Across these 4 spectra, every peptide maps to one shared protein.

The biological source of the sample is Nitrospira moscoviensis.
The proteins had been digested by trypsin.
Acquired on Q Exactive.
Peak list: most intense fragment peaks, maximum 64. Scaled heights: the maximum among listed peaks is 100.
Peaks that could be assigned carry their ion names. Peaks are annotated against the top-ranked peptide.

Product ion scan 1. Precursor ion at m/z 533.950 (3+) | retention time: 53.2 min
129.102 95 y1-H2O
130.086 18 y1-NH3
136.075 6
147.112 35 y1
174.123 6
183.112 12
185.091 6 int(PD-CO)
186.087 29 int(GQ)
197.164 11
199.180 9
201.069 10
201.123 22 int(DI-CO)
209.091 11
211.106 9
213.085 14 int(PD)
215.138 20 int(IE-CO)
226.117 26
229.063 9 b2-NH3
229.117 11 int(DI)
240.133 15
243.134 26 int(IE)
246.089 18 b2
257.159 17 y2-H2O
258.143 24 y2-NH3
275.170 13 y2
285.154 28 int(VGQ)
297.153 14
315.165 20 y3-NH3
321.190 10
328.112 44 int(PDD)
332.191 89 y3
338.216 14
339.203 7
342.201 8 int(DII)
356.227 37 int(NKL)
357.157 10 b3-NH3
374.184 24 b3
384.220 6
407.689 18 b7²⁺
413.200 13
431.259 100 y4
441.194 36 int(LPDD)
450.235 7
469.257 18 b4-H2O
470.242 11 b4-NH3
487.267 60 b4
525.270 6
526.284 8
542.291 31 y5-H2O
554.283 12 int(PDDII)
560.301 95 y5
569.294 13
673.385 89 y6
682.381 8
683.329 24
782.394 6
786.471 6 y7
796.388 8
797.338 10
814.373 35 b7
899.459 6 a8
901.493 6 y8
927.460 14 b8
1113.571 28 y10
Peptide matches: {"MNKLPDDIIEVGQK": "99%"}

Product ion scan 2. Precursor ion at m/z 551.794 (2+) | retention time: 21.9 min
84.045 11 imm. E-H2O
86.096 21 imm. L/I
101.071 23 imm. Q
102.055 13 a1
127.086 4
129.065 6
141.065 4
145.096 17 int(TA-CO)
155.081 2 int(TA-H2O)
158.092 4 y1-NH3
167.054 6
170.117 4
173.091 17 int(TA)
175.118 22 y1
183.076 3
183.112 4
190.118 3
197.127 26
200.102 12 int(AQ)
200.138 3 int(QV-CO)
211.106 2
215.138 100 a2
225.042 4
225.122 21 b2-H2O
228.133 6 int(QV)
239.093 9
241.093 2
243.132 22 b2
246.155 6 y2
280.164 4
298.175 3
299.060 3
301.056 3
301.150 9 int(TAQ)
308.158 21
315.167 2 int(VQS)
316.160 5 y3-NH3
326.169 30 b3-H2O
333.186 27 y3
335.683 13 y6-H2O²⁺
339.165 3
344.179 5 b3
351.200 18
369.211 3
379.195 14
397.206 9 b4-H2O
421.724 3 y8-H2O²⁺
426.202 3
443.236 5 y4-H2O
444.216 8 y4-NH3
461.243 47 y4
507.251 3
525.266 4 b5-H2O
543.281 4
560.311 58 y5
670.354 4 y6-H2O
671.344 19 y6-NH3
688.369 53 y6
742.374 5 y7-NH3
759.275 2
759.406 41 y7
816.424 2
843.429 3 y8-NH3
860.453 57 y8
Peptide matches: {"ELTAQVQSAR": "99%"}

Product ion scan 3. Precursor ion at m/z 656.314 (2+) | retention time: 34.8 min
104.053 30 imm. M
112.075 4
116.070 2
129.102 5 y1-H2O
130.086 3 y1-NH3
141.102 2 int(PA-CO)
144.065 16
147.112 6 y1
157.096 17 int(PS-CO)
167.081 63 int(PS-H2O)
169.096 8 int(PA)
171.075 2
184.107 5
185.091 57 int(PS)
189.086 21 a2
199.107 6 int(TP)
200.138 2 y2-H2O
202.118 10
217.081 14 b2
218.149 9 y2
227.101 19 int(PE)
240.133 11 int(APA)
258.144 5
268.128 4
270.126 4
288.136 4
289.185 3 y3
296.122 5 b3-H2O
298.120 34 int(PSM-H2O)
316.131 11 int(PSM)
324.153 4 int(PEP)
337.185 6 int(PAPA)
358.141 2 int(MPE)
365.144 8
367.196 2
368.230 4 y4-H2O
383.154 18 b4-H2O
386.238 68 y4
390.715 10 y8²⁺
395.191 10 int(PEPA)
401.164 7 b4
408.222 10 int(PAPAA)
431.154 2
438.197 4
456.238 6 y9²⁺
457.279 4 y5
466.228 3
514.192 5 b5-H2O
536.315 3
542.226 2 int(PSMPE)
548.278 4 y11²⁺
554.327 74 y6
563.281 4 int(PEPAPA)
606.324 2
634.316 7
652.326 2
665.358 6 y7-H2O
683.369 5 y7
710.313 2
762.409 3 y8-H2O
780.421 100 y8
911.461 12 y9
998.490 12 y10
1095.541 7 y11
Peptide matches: {"DTPSMPEPAPAAK": "99%"}

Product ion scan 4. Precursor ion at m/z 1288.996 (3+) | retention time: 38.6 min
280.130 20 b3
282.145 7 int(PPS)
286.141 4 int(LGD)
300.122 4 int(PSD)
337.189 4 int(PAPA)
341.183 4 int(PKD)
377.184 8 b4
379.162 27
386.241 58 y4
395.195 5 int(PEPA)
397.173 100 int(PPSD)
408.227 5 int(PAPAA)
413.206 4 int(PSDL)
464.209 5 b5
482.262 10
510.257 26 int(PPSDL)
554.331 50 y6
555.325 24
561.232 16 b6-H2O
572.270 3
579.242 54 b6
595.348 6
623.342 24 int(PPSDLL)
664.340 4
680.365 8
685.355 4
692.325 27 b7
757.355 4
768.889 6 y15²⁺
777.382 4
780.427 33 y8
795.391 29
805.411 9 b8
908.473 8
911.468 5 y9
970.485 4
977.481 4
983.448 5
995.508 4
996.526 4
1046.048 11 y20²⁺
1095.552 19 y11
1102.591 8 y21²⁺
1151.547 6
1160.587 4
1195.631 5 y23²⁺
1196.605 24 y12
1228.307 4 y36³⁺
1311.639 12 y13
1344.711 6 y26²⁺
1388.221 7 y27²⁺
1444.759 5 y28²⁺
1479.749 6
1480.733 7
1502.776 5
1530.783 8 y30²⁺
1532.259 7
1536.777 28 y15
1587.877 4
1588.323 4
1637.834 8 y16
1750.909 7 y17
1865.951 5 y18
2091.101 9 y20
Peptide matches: {"[Gln->pyro-Glu]-QAPPSDLLGDLSGLQADLPKDLTPKDTPSMPEPAPAAK": "99%"}

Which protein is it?
LysM domain-containing protein (NITMOv2_2298, A0A0K2GCW8).

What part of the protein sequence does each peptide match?
ELTAQVQSAR (83-92), QAPPSDLLGDLSGLQADLPKDLTPKDTPSMPEPAPAAK (131-168), DTPSMPEPAPAAK (156-168), MNKLPDDIIEVGQK (199-212).

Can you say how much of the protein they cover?
28% of the protein: 62 of 218 residues.